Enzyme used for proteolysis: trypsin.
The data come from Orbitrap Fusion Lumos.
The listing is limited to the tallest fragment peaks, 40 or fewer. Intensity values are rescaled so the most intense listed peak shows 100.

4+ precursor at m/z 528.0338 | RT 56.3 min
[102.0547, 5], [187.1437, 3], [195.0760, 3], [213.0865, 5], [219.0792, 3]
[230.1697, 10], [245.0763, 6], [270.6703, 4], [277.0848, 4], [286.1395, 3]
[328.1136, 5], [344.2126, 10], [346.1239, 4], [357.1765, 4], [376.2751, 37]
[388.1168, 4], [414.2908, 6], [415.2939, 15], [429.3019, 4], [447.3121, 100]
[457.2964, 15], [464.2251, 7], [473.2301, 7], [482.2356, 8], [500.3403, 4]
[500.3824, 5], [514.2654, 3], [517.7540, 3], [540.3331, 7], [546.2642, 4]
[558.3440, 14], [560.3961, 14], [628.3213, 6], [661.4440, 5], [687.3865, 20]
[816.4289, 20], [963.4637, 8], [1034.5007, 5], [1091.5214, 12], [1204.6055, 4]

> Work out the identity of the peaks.
| m/z | ion |
|---|---|
| 376.2751 | y1 |
| 447.3121 | y2 |
| 560.3961 | y3 |
| 661.4440 | y4 |
| 344.2126 | b1 |
| 457.2964 | b2 |
| 558.3440 | b3 |
| 687.3865 | b4 |
| 816.4289 | b5 |
| 963.4637 | b6 |
| 1034.5007 | b7 |
| 1091.5214 | b8 |
| 1204.6055 | b9 |
| 540.3331 | b3-H2O |
| 429.3019 | a2 |
| 219.0792 | int M[+15.9949]A |
| 245.0763 | int DE |
| 277.0848 | int EM[+15.9949] |
| 286.1395 | int GLD |
| 328.1136 | int DET-H2O |
| 346.1239 | int DET |
| 357.1765 | int AGLD |
| 102.0547 | imm. E |
| 230.1697 | cleaved tag |

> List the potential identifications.
[+229.1629]-NLTEEM[+15.9949]AGLDETIAK[+229.1629]
P(correct): 99%

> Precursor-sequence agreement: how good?
The expected m/z is 528.0342, making the error -0.8 ppm.

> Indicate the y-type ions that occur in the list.
y1, y2, y3 and y4.